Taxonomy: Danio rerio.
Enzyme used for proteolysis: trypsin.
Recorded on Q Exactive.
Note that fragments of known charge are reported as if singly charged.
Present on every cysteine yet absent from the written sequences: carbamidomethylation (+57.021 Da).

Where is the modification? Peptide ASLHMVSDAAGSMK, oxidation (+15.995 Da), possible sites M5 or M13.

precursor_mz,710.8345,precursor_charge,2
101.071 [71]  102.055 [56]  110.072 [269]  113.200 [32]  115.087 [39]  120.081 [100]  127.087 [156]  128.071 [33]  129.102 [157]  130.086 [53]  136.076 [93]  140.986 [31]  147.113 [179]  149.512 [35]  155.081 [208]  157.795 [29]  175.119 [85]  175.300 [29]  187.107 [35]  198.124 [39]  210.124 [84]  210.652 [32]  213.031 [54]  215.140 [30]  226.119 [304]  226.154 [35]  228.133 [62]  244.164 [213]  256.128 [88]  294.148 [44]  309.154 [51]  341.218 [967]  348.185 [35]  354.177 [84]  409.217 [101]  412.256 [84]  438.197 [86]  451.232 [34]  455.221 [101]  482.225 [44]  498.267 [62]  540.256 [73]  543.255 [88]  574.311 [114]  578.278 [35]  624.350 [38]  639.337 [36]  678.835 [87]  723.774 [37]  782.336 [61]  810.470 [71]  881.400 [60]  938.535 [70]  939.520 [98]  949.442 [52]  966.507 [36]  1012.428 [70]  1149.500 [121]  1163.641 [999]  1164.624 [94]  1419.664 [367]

Answer: M13 (ASLHMVSDAAGSM(+15.99)K). y4 at 438.197, b5 at 540.256 and y8 at 782.336: consistent with M13, not with M5.

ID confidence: confident
Assigned peaks: 147.11 (y1); 294.15 (y2); 438.20 (y4); 782.34 (y8); 881.40 (y9); 1012.43 (y10); 1149.50 (y11); 409.22 (b4); 540.26 (b5); 639.34 (b6); 129.10 (y1-H2O); 130.09 (y1-NH3); 244.16 (a3); 678.84 (prec-CH4SO++); 110.07 (immonium H)